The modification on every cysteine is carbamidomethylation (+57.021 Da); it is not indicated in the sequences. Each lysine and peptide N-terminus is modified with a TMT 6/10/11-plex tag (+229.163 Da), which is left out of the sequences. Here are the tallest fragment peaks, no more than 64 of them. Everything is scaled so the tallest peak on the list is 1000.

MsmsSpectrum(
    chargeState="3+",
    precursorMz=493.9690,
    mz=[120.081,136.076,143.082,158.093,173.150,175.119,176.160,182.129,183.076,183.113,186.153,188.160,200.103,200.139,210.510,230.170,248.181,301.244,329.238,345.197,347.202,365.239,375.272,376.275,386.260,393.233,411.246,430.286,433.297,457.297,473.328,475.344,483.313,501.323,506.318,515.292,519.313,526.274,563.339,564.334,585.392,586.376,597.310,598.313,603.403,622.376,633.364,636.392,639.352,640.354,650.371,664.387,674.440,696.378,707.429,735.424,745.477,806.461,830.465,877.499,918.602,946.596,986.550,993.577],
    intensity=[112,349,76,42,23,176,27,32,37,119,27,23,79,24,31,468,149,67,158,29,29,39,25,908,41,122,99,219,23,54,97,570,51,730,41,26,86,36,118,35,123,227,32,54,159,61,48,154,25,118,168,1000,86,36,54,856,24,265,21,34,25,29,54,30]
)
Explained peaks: 376.275 y1 +K | 475.344 y2 +V | 603.403 y3 +Q | 674.440 y4 +A | 745.477 y5 +A | 329.238 b1 +V | 430.286 b2 +T | 501.323 b3 +A | 664.387 b4 +Y | 735.424 b5 +A | 806.461 b6 +A | 877.499 b7 +A | 585.392 y3-H2O | 586.376 y3-NH3 | 483.313 b3-H2O | 301.244 a1 | 473.328 a3 | 636.392 a4 | 707.429 a5 | 143.082 int AA | 200.103 int AQ | 136.076 immonium Y | 230.170 tag ion
First choice: VTAYAAAQVK
Probability correct: 99%
PTMs: only the fixed ones
Molecular formula: C62[13C]8H116N14[15N]2O18
Explained intensity: 74%
Bonds covered: 9 of 9
Neutral mass: 1478.885 Da

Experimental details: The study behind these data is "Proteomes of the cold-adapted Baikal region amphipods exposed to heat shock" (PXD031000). Sample conditions: organism: Eulimnogammarus cyaneus; material: whole body; mixed conditions: heat shock (24.6 °C, 24 h), control 6 °C before and after exposition, pooled reference. The peptides result from digestion with trypsin. Instrument used: Q Exactive. Multiply charged fragments may be listed at their singly charged m/z, since the data were charge-deconvoluted.